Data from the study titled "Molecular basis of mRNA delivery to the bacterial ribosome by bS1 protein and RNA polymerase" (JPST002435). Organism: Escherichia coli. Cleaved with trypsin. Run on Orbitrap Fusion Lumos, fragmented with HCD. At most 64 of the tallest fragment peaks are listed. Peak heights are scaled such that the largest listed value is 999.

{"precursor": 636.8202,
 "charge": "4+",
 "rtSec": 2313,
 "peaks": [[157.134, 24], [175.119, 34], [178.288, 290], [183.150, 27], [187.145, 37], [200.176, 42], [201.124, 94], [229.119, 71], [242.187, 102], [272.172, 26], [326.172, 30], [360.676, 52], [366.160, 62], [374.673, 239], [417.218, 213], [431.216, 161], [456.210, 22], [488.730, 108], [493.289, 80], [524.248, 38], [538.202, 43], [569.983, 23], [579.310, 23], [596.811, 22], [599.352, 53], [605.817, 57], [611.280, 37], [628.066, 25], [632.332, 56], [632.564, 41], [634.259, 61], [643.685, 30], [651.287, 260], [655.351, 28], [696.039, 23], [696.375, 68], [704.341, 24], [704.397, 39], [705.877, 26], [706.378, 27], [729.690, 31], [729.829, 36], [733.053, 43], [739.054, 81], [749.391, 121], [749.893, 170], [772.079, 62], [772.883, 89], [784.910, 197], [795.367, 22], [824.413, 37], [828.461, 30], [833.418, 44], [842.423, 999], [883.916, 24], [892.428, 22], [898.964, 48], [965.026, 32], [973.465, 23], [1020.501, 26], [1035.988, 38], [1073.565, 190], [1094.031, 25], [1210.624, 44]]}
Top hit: INHGDNPLDASTVHPE(me)AYPVVER - probable, 85%; else none of these - outside chance, 15%
Modifications: methylation on E16
Share of listed intensity explained: 63%
Bond coverage: 11 of 22
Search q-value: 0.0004
From protein: Protein YhgF (yhgF, P46837)
Species: Escherichia coli
Stretches of unproven order: I1-N6, P15-Y18, P19-E22
Annotated peaks: 175.119 (y1), 599.352 (y5), 1073.565 (y9), 1210.624 (y10), 605.817 (y10++), 655.351 (y11++), 705.877 (y12++), 749.391 (y13++), 784.910 (y14++), 842.423 (y15++), 898.964 (y16++), 651.287 (b6), 374.673 (b7++), 431.216 (b8++), 488.730 (b9++), 524.248 (b10++), 973.465 (b18++), 596.811 (y10-H2O++), 833.418 (y15-H2O++), 634.259 (b6-NH3), 366.160 (b7-NH3++), 632.564 (prec-NH3++++), 201.124 (internal TV), 229.119 (internal LD), 326.172 (internal PLD), 706.378 (y12++ iso1), 749.893 (y13++ iso1)